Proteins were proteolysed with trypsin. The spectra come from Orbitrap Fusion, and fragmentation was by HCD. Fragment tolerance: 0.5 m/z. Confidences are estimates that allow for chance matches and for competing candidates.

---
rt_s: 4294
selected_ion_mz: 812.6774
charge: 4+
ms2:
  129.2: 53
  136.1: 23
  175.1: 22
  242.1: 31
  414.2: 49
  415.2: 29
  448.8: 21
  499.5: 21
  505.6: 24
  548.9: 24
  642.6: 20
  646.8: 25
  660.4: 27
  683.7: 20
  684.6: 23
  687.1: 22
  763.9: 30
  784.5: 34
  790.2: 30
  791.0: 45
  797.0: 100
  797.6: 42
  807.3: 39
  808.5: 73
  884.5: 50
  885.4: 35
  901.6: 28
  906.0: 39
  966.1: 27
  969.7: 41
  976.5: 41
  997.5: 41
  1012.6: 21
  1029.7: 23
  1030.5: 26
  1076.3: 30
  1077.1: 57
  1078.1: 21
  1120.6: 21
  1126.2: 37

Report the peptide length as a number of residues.
28 residues in total.

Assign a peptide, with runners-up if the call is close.
1. M(ox)RTSQYLLSTLKETPADAEVISHQLMLR [0.99]

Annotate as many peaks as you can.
[(175.1, "y1"), (660.4, "y5"), (797.6, "y6"), (884.5, "y7"), (997.5, "y8"), (499.5, "y8^2"), (790.2, "y14^2"), (969.7, "y17^2"), (684.6, "y18^3"), (1120.6, "y20^2"), (448.8, "b7^2"), (505.6, "b8^2"), (784.5, "b13^2"), (976.5, "b17^2"), (1126.2, "b20^2"), (548.9, "b9^2 or y9^2"), (646.8, "y17^3 or b11-18^2"), (1076.3, "b19^2 or y19^2"), (808.5, "precursor-18^4"), (136.1, "Y immonium"), (885.4, "y7 13C")]

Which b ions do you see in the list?
b7, b8, b13, b17 and b20.